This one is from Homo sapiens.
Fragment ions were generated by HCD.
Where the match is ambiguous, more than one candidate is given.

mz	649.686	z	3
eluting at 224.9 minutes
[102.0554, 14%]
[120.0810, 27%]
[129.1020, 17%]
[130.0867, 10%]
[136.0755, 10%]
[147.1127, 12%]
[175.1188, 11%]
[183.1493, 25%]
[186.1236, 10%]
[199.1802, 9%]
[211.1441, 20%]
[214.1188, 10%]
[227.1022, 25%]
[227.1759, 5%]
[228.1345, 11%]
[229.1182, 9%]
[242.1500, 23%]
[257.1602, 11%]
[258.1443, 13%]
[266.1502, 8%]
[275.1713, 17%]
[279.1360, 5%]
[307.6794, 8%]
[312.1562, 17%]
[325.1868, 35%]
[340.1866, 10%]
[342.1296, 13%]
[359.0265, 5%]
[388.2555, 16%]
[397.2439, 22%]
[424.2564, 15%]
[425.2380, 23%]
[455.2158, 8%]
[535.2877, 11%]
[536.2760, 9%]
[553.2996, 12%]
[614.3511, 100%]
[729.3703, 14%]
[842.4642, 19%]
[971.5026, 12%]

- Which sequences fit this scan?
  [Gln->pyro-Glu]-QSLLQPLNVEIDPEIQK 0.99

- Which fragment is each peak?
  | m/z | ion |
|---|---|
| 147.1127 | y1 |
| 275.1713 | y2 |
| 388.2555 | y3 |
| 614.3511 | y5 |
| 307.6794 | y5^2 |
| 729.3703 | y6 |
| 842.4642 | y7 |
| 971.5026 | y8 |
| 312.1562 | b3 |
| 425.2380 | b4 |
| 553.2996 | b5 |
| 129.1020 | y1-H2O |
| 130.0867 | y1-NH3 |
| 257.1602 | y2-H2O |
| 258.1443 | y2-NH3 |
| 535.2877 | b5-H2O |
| 536.2760 | b5-NH3 |
| 397.2439 | a4 |
| 183.1493 | internal PL-CO |
| 186.1236 | internal NV-CO |
| 199.1802 | internal LL-CO |
| 211.1441 | internal PL |
| 214.1188 | internal NV |
| 227.1022 | internal PE |
| 227.1759 | internal LL |
| 228.1345 | internal LN |
| 229.1182 | internal VE |
| 242.1500 | internal LQ |
| 325.1868 | internal PLN |
| 340.1866 | internal PEI |
| 342.1296 | internal DPE |
| 424.2564 | internal PLNV |
| 455.2158 | internal EIDP |
| 102.0554 | immonium E |

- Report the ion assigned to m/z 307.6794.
  That's y5^2 at m/z 307.6794, in other words the last 5 residues (PEIQK), charge 2+.